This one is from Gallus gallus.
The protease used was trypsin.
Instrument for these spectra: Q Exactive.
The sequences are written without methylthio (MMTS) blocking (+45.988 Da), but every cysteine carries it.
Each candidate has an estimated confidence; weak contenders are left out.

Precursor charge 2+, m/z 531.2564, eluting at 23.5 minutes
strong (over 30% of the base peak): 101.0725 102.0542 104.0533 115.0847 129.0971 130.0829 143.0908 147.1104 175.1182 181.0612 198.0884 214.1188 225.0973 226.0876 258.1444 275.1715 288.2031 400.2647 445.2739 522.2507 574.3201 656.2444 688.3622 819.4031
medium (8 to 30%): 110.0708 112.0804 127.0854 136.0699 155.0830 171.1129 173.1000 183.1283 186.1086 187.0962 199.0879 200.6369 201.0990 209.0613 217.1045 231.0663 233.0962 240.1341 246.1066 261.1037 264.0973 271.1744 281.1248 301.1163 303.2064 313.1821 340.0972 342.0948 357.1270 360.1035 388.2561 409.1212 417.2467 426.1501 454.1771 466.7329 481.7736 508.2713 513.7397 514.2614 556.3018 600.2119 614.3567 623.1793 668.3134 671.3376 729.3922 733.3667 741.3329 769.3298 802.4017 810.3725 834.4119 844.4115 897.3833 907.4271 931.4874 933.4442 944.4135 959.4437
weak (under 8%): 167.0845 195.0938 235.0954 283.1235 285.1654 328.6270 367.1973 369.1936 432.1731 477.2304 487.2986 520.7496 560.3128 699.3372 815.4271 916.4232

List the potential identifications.
QNMNEGIQK
Posterior probability: 99%

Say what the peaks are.
y(2)-17 at 258.1444; M immonium at 104.0533; y(1) at 147.1104; a(1) at 101.0725; precursor-18(2+) at 522.2507; b(2)-18 at 225.0973; y(4) at 445.2739; y(6) at 688.3622; b(6)-18 at 656.2444; y(2) at 275.1715; y(7) at 819.4031; y(5) at 574.3201; E immonium at 102.0542; b(7)-18 at 769.3298; y(6)-17 at 671.3376; internal NEG at 301.1163; b(3)-17 at 357.1270; y(8) at 933.4442; b(5)-17 at 600.2119; b(8)-18 at 897.3833; y(3) at 388.2561; y(8)-17 at 916.4232

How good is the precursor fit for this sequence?
Calculation gives m/z 531.2558, hence an error of +1.0 ppm.

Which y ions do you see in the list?
y1, y2, y3, y4, y5, y6, y7 and y8.

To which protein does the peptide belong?
Kinectin (KTN1, Q90631), residues 251 to 259.

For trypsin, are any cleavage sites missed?
No missed sites.